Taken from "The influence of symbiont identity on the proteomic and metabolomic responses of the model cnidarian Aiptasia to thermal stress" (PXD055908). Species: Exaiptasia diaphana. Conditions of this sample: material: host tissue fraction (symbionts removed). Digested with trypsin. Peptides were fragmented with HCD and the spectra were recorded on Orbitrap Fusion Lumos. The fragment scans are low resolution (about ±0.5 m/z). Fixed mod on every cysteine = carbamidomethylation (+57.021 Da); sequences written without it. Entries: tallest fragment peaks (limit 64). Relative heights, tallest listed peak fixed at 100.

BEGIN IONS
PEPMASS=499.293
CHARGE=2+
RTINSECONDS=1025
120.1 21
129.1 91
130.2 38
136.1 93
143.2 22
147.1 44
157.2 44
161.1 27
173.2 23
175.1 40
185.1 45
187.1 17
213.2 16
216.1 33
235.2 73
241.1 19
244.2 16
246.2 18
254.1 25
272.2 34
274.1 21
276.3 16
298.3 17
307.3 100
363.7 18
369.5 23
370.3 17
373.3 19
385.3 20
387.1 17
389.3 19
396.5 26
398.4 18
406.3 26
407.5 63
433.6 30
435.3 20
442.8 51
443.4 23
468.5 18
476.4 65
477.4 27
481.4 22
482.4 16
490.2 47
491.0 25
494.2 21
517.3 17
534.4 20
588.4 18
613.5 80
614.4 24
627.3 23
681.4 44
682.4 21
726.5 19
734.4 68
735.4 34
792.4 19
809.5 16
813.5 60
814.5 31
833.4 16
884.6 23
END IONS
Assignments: 175.1: y1, 389.3: y3, 476.4: y4, 613.5: y5, 307.3: y5++, 726.5: y6, 363.7: y6++, 813.5: y7, 407.5: y7++, 884.6: y8, 442.8: y8++, 185.1: b2, 272.2: b3, 385.3: b4, 254.1: b3-H2O, 157.2: a2, 244.2: a3, 490.2: precursor-H2O++, 477.4: y4 isotope, 614.4: y5 isotope, 814.5: y7 isotope
Top hit: LASLHSTLR
How sure: high
Molecular formula: C43H76N14O13
Monoisotopic mass: 996.5716 Da
Matched intensity: 41%
Cleavages seen: 7 of 8
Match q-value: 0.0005
Protein match: Rootletin-like coiled-coil domain-containing protein (A0A913X998)
Protein's organism: Exaiptasia diaphana
Measured neutral mass: 996.571 Da
Order taken from the database: T7-L8